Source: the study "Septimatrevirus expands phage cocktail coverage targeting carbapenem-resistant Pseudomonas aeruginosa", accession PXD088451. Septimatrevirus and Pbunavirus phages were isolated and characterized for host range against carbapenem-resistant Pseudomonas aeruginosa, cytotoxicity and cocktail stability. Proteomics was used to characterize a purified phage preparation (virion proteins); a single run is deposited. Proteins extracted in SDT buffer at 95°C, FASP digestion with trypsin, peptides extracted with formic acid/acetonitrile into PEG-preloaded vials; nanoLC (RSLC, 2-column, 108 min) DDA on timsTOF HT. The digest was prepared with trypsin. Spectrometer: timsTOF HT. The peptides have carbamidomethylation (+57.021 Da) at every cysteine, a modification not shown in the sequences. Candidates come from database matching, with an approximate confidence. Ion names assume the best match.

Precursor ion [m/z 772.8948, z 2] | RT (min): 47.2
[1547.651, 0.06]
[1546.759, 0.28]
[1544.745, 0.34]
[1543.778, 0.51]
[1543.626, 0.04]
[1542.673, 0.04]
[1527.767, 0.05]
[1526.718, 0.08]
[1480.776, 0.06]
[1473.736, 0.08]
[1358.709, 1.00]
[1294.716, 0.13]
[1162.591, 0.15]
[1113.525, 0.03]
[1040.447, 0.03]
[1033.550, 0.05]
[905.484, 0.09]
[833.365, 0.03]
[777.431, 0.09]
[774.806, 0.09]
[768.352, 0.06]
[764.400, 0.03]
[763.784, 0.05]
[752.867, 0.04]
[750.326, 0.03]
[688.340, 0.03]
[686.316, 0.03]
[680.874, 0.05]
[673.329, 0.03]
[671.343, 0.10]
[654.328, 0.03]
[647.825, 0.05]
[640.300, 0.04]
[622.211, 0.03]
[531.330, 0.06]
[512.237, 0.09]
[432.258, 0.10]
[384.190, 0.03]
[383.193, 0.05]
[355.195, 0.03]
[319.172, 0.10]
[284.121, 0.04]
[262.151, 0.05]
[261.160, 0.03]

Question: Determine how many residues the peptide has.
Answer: It contains 14 residues.

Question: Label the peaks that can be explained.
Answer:
262.15  y2
319.17  y3
432.26  y4
531.33  y5
777.43  y7
905.48  y8
1033.55  y9
1162.59  y10
1358.71  y12
1473.74  y13
284.12  b3
383.19  b4
512.24  b5
640.30  b6
768.35  b7
1113.53  b10
1294.72  y12-CH4SO
671.34  y12-NH3++
355.20  a4

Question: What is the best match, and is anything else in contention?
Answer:
1) ADPVEQQM(+15.99)VVIGSR	99%